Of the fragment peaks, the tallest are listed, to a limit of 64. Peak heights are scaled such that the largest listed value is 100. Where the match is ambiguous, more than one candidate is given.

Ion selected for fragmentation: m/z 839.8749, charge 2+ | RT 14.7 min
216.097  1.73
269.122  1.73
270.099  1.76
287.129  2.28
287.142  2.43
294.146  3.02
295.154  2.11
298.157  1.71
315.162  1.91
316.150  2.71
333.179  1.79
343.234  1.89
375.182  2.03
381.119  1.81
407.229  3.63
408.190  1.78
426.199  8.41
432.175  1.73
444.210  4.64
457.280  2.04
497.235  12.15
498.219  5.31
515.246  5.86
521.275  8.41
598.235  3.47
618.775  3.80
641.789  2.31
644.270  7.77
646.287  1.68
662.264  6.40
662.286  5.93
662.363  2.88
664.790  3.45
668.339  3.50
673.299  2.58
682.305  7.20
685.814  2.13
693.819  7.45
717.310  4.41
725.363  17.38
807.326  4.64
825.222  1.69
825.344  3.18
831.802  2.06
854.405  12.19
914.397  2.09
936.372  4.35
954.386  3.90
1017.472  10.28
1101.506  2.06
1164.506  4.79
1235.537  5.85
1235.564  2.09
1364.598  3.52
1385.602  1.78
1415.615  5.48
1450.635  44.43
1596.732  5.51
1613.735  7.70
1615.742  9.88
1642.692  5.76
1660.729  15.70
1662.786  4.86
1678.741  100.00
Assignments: 216.10 (SQ internal), 294.15 (y2), 316.15 (b3), 343.23 (y3-CH4SO), 407.23 (y3), 426.20 (b4-H2O), 444.21 (b4), 497.24 (b5-H2O), 498.22 (b5-NH3), 515.25 (b5), 521.28 (y4), 644.27 (b6-H2O), 662.29 (b6), 668.34 (y5), 673.30 (y11-H2O++), 682.31 (y11++), 717.31 (y12-NH3++), 725.36 (y6), 807.33 (b7-H2O), 825.34 (b7), 854.41 (y7), 936.37 (b8-H2O), 954.39 (b8), 1017.47 (y8), 1164.51 (y9), 1235.54 (y10), 1385.60 (b12), 1450.64 (y12), 1678.74 (parent)
Hits:
1. EVSQAM[Oxidation]YEGFNLM[Oxidation]K	0.99
Modified residues: oxidation on M6 and oxidation on M13 | Elemental formula: C72H111N17O25S2 | Monoisotopic mass: 1677.7378 Da | Protein: Serine/threonine-protein kinase TOR1 (TOR1, P35169) | Precursor neutral mass: 1677.735 Da | Order not fixed by the main ion series: E1-V2, M13-K14

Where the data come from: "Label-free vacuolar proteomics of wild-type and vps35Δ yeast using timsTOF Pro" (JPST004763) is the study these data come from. This one is from Saccharomyces cerevisiae. The digestion used trypsin. Run on timsTOF Pro.